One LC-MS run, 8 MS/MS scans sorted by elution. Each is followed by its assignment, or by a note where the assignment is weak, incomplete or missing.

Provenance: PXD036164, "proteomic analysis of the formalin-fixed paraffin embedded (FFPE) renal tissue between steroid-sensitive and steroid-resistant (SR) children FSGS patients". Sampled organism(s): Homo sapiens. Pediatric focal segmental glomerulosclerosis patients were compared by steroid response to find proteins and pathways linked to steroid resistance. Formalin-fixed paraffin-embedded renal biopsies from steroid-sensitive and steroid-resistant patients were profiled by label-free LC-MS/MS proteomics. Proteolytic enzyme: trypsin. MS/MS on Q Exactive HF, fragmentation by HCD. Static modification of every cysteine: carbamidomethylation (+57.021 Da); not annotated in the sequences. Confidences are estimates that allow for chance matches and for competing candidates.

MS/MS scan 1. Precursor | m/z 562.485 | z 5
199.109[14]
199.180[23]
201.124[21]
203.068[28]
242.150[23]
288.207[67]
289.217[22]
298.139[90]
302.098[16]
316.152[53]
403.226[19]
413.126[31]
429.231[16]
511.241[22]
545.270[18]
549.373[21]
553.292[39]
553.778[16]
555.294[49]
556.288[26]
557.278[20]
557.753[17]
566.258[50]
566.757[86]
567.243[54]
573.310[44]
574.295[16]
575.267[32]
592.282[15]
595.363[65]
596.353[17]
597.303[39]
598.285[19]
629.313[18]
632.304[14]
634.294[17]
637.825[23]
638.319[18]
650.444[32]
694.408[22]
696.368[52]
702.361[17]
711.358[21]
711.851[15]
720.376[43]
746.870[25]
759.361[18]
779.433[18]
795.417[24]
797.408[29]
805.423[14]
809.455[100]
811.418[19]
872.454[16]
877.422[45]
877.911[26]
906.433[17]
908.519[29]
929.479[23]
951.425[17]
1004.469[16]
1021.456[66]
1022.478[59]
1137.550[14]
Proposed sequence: LVRPEVDVM(+15.99)CTAFHD(+14.02)NEETFLKK
How sure: very weak, 15%
Alternative assignments: LVRPEVDVM(+15.99)CTAFHDNEETFLK(+14.02)K [very weak, 15%]
Assigned peaks (first sequence): b_7 = 809.455, b_5 = 595.363, b_17^2 = 1022.478, y_14^2 = 877.422, y_13^2 = 797.408, b_8 = 908.519, y_12^2 = 746.870, y_10^2 = 637.825, y_11^2 = 711.358, b_13-NH3^2 = 759.361, y_10-NH3^2 = 629.313, y_11-H2O^2 = 702.361, y_15^3 = 634.294

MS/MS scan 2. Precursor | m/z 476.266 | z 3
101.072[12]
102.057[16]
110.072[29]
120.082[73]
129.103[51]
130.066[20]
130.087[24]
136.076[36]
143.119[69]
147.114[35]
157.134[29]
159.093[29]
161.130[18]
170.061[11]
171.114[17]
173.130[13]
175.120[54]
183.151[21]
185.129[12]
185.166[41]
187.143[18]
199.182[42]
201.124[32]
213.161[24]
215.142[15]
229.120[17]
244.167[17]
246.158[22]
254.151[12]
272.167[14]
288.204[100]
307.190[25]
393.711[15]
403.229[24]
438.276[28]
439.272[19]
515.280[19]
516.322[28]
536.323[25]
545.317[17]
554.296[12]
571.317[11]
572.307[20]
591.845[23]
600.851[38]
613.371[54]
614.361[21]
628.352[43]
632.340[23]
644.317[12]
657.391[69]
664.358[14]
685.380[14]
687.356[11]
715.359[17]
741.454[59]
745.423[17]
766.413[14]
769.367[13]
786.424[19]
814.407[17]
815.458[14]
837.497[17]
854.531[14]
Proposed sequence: VAEK(+14.02)EGWPLDIR
How sure: weak, 55%
Alternative assignments: VAEKE(+14.02)GWPLDIR [very weak, 20%]; VAE(+14.02)KEGWPLDIR [very weak, 20%]
Assigned peaks (first sequence): y_2 = 288.204, a_2 = 143.119, y_5 = 613.371, y_1 = 175.120, W immonium = 159.093, y_4 = 516.322, y_5^2 = 307.190, y_3 = 403.229, a_7 = 786.424, b_2 = 171.114, b_7 = 814.407, E immonium = 102.057, y_11^2 = 664.358, b_5 = 571.317

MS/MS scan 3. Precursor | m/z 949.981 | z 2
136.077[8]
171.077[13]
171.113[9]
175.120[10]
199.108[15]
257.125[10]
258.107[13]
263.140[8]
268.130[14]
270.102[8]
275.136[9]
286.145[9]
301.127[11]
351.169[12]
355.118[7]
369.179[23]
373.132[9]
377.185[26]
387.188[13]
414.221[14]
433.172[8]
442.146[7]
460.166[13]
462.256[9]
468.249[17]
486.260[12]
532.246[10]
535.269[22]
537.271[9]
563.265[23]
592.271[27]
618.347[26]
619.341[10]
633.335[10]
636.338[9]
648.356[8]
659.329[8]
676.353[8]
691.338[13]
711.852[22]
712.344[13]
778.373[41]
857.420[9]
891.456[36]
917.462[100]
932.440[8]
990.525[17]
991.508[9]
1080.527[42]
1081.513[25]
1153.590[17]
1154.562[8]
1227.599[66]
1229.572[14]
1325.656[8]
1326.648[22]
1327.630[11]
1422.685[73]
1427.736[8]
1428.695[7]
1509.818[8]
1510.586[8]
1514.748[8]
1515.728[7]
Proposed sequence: SVPTSTVFYPSDGVATE(+14.02)K
How sure: very weak, 30%
Alternative assignments: SVPTSTVFYPSDGVATEK(+14.02) [very weak, 10%]
Assigned peaks (first sequence): y_9 = 917.462, y_11 = 1227.599, y_10 = 1080.527, y_6 = 618.347, y_12 = 1326.648, PTST internal = 387.188, PTSTV internal = 486.260, y_10-NH3^2 = 532.246, y_4 = 462.256, Y immonium = 136.077, y_14 = 1514.748

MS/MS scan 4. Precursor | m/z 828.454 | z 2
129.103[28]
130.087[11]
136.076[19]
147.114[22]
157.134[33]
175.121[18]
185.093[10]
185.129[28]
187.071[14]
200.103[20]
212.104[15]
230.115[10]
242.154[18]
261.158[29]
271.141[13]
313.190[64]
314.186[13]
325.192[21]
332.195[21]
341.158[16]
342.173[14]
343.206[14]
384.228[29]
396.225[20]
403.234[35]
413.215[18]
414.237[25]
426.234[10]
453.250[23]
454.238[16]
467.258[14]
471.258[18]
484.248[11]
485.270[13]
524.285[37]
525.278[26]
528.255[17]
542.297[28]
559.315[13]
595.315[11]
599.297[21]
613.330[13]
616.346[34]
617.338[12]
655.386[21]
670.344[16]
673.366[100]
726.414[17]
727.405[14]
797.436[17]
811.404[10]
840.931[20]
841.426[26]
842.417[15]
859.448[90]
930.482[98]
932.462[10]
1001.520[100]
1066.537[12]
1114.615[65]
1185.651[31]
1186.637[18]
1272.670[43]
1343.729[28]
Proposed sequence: ALQASALAAWGGK(+27.99)AANK
How sure: strong, 90%
Alternative assignments: none
Assigned peaks: y_7 = 673.366, y_10 = 1001.520, y_9 = 930.482, y_8 = 859.448, y_11 = 1114.615, b_3 = 313.190, y_13 = 1272.670, b_6-H2O = 524.285, y_4 = 403.234, y_6 = 616.346, a_2 = 157.134, y_12 = 1185.651, y_2 = 261.158, b_4 = 384.228, y_14 = 1343.729, b_2 = 185.129, b_6 = 542.297, y_1-H2O = 129.103, b_6-NH3 = 525.278, b_5-H2O = 453.250, y_1 = 147.114, y_3 = 332.195, b_7 = 655.386, QA internal = 200.103, b_5 = 471.258, LQ internal = 242.154, K(+27.99)AAN internal = 413.215, b_8 = 726.414, b_5-NH3 = 454.238, y_8-NH3 = 842.417, ASA-H2O internal = 212.104, y_5 = 559.315, y_3-H2O = 314.186, GGK(+27.99) internal = 271.141, y_1-NH3 = 130.087, ASA internal = 230.115

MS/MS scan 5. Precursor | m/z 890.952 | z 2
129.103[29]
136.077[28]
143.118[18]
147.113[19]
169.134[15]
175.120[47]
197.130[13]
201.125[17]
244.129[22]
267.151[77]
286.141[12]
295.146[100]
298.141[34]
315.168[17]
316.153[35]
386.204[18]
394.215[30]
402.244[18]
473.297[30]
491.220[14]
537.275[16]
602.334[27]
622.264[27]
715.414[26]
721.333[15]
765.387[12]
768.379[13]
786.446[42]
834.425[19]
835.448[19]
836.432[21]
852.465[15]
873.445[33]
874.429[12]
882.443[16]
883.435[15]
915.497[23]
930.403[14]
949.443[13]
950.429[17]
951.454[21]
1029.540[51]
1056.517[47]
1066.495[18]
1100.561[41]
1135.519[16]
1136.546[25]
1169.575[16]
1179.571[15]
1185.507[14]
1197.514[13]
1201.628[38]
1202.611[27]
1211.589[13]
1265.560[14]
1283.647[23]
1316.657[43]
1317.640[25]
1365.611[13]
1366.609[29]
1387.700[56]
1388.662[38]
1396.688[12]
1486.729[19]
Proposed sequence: FFVADTANEALEAAK(+27.99)R
How sure: strong, 90%
Alternative assignments: none
Assigned peaks: b_2 = 295.146, a_2 = 267.151, y_13 = 1387.700, y_9 = 1029.540, y_1 = 175.120, y_12 = 1316.657, y_7 = 786.446, y_10 = 1100.561, y_11 = 1201.628, b_3 = 394.215, y_5 = 602.334, y_6 = 715.414, y_8 = 915.497, y_3 = 402.244, b_10 = 1066.495, precursor-NH3^2 = 882.443, b_11 = 1179.571, VAD internal = 286.141

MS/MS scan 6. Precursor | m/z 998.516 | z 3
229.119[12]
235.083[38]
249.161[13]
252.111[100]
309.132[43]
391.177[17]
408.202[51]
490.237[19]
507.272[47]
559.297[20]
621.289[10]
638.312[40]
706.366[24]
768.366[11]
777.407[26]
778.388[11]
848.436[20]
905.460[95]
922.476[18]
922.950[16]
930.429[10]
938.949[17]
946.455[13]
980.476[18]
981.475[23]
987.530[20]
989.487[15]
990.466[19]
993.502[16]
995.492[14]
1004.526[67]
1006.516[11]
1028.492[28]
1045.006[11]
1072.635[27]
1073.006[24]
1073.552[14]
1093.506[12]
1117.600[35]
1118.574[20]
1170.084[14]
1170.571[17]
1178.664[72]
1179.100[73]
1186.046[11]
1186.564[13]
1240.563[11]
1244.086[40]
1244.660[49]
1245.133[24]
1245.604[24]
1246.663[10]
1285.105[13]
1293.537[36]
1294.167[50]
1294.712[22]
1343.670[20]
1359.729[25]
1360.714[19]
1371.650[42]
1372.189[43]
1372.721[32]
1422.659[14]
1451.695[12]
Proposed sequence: no peptide assigned

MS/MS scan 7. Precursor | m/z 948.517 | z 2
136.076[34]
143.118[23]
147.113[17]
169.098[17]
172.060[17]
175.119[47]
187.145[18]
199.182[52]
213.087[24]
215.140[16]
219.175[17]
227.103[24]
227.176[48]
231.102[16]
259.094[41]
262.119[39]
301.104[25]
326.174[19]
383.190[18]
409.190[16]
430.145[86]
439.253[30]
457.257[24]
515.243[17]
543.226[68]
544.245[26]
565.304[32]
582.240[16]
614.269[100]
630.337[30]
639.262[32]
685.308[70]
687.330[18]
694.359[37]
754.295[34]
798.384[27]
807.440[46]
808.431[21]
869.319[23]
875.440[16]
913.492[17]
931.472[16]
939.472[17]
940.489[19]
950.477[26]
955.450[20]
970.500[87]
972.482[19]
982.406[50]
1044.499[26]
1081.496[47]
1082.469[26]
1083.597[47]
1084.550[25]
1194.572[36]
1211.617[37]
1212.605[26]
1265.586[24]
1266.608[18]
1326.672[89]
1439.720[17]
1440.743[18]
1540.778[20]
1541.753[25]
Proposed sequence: LLETIDQLYLEYAK(+27.99)R
How sure: strong, 90%
Alternative assignments: none
Assigned peaks: y_10 = 1326.672, y_7 = 970.500, a_2 = 199.182, b_2 = 227.176, y_1 = 175.119, y_8 = 1083.597, y_6 = 807.440, y_5 = 694.359, Y immonium = 136.076, y_4 = 565.304, b_4-H2O = 439.253, b_4 = 457.257, y_12 = 1540.778

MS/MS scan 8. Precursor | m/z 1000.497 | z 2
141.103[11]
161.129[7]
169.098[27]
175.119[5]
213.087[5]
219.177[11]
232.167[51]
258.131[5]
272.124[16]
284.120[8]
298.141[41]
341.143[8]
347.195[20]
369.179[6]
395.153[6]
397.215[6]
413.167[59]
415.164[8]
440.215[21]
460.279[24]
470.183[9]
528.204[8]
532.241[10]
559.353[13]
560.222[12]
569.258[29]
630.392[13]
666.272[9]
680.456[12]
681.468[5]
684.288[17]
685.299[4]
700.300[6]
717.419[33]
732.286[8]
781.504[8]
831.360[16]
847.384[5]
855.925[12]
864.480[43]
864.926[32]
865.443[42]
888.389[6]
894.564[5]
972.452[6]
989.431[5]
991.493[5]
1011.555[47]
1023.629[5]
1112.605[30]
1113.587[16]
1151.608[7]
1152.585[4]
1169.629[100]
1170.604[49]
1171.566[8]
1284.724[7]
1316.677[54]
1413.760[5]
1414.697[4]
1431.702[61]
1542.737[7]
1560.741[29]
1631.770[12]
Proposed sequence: no reliable match